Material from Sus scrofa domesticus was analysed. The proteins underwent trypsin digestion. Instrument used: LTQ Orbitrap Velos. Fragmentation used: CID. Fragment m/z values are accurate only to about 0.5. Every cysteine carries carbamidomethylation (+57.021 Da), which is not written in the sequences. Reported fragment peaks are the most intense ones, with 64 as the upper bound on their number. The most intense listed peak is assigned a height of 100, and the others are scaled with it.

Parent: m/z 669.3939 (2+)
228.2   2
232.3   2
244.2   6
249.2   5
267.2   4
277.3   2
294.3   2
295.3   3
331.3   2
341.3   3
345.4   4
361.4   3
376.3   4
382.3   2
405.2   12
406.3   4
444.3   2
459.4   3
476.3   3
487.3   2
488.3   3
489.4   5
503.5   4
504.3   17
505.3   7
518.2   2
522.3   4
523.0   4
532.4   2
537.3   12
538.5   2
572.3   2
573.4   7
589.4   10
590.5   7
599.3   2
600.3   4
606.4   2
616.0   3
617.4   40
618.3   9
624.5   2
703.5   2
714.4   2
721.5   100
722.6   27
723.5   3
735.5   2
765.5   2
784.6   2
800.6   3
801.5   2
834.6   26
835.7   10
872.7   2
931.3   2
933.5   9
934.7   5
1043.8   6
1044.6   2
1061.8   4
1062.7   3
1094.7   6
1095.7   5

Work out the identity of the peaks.
244.2 → y2
537.3 → y5
624.5 → y6
721.5 → y7
361.4 → y7^2+
834.6 → y8
933.5 → y9
1061.8 → y10
277.3 → b2
405.2 → b3
504.3 → b4
617.4 → b5
714.4 → b6
801.5 → b7
1094.7 → b10
606.4 → y6-H2O
703.5 → y7-H2O
1043.8 → y10-H2O
487.3 → b4-NH3
249.2 → a2
476.3 → a4
589.4 → a5
406.3 → b3 isotope
505.3 → b4 isotope
538.5 → y5 isotope
618.3 → b5 isotope
722.6 → y7 isotope
835.7 → y8 isotope
934.7 → y9 isotope
1062.7 → y10 isotope
1095.7 → b10 isotope

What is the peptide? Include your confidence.
YIQVLPSPPVPK (99%)

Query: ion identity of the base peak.
m/z 721.5 represents y7, namely the last 7 residues (PSPPVPK), charge 1+.